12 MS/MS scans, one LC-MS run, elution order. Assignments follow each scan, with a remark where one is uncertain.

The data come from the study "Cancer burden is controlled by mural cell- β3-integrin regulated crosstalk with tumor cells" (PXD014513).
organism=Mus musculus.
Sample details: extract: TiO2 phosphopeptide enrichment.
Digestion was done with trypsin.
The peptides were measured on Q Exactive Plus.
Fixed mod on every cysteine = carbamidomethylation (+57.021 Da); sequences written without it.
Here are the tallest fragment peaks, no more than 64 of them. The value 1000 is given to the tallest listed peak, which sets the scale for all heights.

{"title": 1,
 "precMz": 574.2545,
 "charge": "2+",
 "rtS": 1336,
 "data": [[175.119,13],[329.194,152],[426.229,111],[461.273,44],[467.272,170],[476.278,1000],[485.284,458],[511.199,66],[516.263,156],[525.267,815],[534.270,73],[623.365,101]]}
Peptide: no reliable match

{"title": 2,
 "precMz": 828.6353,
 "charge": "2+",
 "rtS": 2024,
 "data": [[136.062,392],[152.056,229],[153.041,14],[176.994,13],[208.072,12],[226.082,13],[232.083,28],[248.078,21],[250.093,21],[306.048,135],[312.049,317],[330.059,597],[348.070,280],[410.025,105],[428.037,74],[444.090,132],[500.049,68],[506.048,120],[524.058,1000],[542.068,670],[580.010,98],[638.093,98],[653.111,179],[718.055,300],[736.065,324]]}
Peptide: no peptide assigned

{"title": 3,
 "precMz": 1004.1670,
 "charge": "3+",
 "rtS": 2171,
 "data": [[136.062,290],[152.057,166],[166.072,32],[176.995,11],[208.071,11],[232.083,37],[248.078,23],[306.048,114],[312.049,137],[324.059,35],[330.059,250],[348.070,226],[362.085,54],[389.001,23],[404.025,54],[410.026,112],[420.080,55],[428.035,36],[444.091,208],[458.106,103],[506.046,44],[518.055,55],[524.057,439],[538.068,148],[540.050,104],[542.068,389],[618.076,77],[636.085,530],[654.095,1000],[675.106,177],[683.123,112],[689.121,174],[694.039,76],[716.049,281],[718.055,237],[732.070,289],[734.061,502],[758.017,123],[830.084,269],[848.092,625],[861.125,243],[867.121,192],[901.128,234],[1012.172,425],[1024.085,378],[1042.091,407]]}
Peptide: unidentified

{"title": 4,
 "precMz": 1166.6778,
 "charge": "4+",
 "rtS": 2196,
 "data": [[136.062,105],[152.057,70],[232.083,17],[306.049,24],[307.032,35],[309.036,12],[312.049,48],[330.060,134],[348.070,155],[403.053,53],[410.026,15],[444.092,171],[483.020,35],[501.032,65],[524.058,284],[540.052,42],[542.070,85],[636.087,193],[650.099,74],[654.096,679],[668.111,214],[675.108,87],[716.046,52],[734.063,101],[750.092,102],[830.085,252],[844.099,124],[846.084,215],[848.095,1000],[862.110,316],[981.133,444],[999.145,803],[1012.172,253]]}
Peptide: unassigned

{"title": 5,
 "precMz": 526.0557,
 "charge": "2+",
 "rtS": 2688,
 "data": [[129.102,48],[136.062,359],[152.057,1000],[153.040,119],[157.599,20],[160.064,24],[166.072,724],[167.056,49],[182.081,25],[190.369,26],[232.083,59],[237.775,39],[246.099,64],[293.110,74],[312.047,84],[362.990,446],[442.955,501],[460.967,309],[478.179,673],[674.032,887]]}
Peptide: no peptide assigned

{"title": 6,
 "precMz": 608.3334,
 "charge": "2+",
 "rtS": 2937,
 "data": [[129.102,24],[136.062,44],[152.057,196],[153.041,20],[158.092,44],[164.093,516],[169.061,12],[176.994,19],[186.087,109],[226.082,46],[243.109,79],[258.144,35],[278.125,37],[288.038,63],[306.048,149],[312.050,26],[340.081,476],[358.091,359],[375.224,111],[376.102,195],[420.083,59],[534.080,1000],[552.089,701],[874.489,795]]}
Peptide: NAGVEGSLIVEK (likely, 80%)
Matched peaks:
129.102 → y(1)-H2O+
158.092 → a(2)+
169.061 → b(2)-NH3+
186.087 → b(2)+
226.082 → b(3)-NH3+
243.109 → b(3)+
258.144 → y(2)-H2O+
375.224 → y(3)+
874.489 → y(8)+

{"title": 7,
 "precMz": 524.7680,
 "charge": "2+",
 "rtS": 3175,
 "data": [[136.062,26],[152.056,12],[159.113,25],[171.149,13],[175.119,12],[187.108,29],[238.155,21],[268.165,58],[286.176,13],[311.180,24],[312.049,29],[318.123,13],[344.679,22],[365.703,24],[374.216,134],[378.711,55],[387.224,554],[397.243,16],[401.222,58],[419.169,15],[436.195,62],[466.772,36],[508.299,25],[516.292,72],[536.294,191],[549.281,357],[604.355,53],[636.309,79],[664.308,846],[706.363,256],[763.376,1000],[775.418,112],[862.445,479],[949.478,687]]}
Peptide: no confident match

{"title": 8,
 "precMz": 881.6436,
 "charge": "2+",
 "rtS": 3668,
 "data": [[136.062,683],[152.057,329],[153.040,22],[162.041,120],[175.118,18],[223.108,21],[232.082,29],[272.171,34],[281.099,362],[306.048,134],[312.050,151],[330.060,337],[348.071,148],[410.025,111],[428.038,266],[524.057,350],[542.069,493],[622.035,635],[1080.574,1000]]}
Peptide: unassigned

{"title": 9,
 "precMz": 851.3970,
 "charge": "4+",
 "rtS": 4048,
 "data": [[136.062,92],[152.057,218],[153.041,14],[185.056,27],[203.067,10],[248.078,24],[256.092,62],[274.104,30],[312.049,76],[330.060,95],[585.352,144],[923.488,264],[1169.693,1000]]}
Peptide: DSAYFSDNDS[+79.9663]EPDKKPEEVPGTSANALVLVK (unlikely, 25%); alternatively DSAYFS[+79.9663]DNDSEPDKKPEEVPGTSANALVLVK (unlikely, 20%); alternatively DSAY[+79.9663]FSDNDSEPDKKPEEVPGTSANALVLVK (unlikely, 10%)
Matched peaks, assuming the first:
185.056 → b(2)-H2O+
203.067 → b(2)+
256.092 → b(3)-H2O+
274.104 → b(3)+
585.352 → y(12)++
1169.693 → y(12)+

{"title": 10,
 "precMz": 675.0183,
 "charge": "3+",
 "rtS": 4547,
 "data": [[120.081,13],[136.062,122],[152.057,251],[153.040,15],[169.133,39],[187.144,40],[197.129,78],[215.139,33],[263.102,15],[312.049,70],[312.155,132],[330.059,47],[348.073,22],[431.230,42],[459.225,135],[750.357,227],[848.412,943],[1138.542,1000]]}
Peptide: ITLPVDFVTADKFDENAK (possible, 60%)
Matched peaks:
120.081 → immonium F
187.144 → a(2)+
197.129 → b(2)-H2O+
215.139 → b(2)+
263.102 → internal DF
312.155 → internal PVD
459.225 → internal PVDF
750.357 → y(13)++
848.412 → y(15)++
1138.542 → y(10)+

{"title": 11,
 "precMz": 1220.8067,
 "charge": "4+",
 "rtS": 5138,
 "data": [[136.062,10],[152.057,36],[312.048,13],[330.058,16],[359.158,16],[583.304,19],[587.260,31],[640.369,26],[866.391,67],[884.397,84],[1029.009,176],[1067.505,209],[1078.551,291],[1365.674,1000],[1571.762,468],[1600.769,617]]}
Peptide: none found

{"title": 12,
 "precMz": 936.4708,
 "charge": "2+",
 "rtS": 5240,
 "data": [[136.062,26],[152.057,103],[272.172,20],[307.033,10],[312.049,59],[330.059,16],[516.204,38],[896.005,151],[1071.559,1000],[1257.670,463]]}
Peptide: [+42.0106]-ASGGSGGVSVPALWSEVNR (possible, 55%)
Matched peaks:
516.204 → b(7)+
1071.559 → y(9)+
1257.670 → y(11)+